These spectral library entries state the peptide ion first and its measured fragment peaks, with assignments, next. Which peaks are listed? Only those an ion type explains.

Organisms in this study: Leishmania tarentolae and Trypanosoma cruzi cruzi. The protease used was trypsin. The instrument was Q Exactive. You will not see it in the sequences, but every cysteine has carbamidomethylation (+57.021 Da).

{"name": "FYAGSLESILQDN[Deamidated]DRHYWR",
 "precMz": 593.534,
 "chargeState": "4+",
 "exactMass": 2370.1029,
 "peak_list": [[466.727, 100.0, "y6++"], [283.143, 68.9, "a2"], [524.241, 66.7, "y7++"], [702.327, 62.6, "y10++"], [802.883, 44.4, "y12++ 13C"], [802.384, 39.9, "y12++"], [645.783, 34.5, "y9++"], [409.214, 29.8, "y5++"], [175.118, 28.9, "y1"], [867.407, 23.8, "y13++ 13C"], [173.128, 22.6, "int(SL-CO)"], [866.906, 20.0, "y13++"], [581.754, 19.5, "y8++"], [637.272, 16.9, "y9-NH3++"], [661.319, 16.7, "y4"], [311.138, 16.5, "b2"], [201.123, 13.6, "int(SL)"], [857.903, 11.9, "y13-H2O++"], [508.217, 10.6, "b5-H2O"], [932.446, 10.0, "y6"], [235.107, 9.3, "int(YA)"], [793.378, 9.0, "y12-H2O++"], [382.177, 8.3, "b3"], [216.097, 8.1, "int(AGS)"], [817.422, 7.7, "y5"], [198.086, 7.6, "int(AGS-H2O)"], [526.226, 7.5, "b5"], [242.149, 7.0, "int(LQ)"], [621.298, 6.9, "b6-H2O"]]}
Certainty: very strong

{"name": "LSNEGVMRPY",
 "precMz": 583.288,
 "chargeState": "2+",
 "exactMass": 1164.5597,
 "peak_list": [[86.097, 100.0, "imm L/I"], [722.365, 92.5, "y6"], [566.274, 61.8, "y4"], [1052.487, 32.4, "y9"], [965.447, 31.8, "y8"], [87.056, 31.1, "imm N"], [851.407, 28.7, "y7"], [279.133, 27.6, "y2"], [173.128, 22.9, "a2"], [201.123, 20.5, "b2"], [435.233, 17.5, "y3"], [244.092, 16.8, "int(NE)"], [202.082, 14.9, "int(SN)"], [216.098, 14.4, "int(NE-CO)"], [665.339, 13.3, "y5"], [1035.449, 9.1, "y9-NH3"], [226.081, 7.9, "int(NE-H2O)"], [833.393, 7.6, "y7-H2O"], [84.045, 6.9, "imm E-H2O"], [948.419, 6.5, "y8-NH3"], [331.124, 5.5, "int(SNE)"], [315.167, 5.2, "b3"], [102.055, 5.0, "imm E"], [418.203, 4.9, "y3-NH3"]]}
Certainty: very strong

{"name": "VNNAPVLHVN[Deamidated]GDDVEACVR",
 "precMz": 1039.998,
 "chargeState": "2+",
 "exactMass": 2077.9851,
 "peak_list": [[1135.469, 100.0, "y10"], [1371.588, 74.1, "y12"], [840.903, 67.7, "y15++"], [1234.531, 64.3, "y11"], [1020.439, 60.9, "y9"], [1680.804, 48.2, "y15"], [328.161, 36.3, "b3"], [1484.669, 34.1, "y13"], [733.366, 34.0, "y6"], [845.464, 31.8, "b8"], [944.533, 26.2, "b9"], [399.198, 25.6, "b4"], [505.252, 24.3, "y4"], [214.119, 23.9, "b2"], [686.300, 23.5, "y12++"], [1031.499, 22.5, "prec-NH3++"], [876.422, 21.9, "y16++"], [848.394, 21.1, "y7"], [1059.554, 17.3, "b10"], [175.119, 13.9, "y1"], [742.842, 13.5, "y13++"], [933.441, 12.8, "y17++"], [447.268, 10.8, "int(PVLH)"], [708.403, 10.6, "b7"], [300.128, 10.6, "int(NNA)"], [197.129, 10.4, "int(PV)"], [578.296, 10.2, "b6-NH3"], [1583.766, 9.7, "y14"], [817.471, 9.7, "a8"], [691.374, 9.1, "b7-NH3"], [1346.623, 9.0, "b13"], [1574.732, 8.5, "b15"], [310.213, 8.0, "int(PVL)"], [496.252, 7.0, "b5"], [595.318, 6.9, "b6"], [1231.601, 6.6, "b12"], [371.205, 6.2, "a4"], [927.516, 6.0, "b9-NH3"], [229.093, 5.8, "int(NN)"], [828.437, 5.6, "b8-NH3"], [251.150, 5.6, "int(LH)"]]}
Certainty: very strong